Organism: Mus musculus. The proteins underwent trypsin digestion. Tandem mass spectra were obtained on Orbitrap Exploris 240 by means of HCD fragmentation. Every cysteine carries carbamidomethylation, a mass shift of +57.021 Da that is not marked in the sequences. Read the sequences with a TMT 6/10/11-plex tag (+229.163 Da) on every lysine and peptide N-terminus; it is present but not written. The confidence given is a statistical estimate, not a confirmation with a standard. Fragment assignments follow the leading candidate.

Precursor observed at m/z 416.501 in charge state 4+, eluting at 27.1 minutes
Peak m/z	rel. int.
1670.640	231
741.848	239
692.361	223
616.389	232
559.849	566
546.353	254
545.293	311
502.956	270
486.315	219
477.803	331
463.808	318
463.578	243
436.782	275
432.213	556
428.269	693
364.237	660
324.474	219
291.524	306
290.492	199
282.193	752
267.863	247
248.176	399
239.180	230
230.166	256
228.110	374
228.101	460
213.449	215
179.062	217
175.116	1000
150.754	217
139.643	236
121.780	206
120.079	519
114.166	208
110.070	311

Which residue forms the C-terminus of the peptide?
Arginine (R).

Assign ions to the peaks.
175.116 is y1 +R | 432.213 is y3 +QE | 545.293 is y4 +I | 692.361 is y5 +F | 436.782 is b3(2+) +RKE | 291.524 is b3(3+) | 486.315 is b4(2+) +V | 559.849 is b5(2+) +F | 616.389 is b6(2+) +I | 428.269 is b3-NH3(2+) | 477.803 is b4-NH3(2+) | 120.079 is imm(F) | 230.166 is tag ion

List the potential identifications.
RKEVFIQER, 99%

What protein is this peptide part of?
Cortactin-binding protein 2 (Cttnbp2, B9EJA2), residues 66 to 74.